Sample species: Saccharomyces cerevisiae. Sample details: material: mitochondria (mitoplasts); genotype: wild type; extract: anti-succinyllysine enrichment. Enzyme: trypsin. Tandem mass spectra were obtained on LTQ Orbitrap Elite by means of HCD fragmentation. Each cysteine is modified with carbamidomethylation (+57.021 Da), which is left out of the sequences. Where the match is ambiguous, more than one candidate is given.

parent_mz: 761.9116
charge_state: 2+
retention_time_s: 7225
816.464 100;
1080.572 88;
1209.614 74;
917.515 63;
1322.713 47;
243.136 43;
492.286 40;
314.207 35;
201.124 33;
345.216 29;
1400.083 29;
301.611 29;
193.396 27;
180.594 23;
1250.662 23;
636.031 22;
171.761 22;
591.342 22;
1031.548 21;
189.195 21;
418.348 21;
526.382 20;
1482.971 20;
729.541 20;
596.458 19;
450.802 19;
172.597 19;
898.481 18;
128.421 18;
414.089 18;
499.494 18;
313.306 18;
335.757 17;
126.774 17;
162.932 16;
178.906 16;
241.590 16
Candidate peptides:
- SLLEYTPQVFPTK	confident, 99%
Molecular formula: C72H111N15O21
Explained intensity: 54%
Bond coverage: 8 of 12
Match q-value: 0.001
Residues whose order the peaks leave open: S1-L2, P7-Q8, P11-K13
Identified fragments: 201.12 b2, 243.14 internal-LE, 314.21 b3, 345.22 y3, 492.29 y4, 591.34 y5, 816.46 y7, 917.52 y8, 1031.55 b9, 1080.57 y9, 1209.61 y10, 1322.71 y11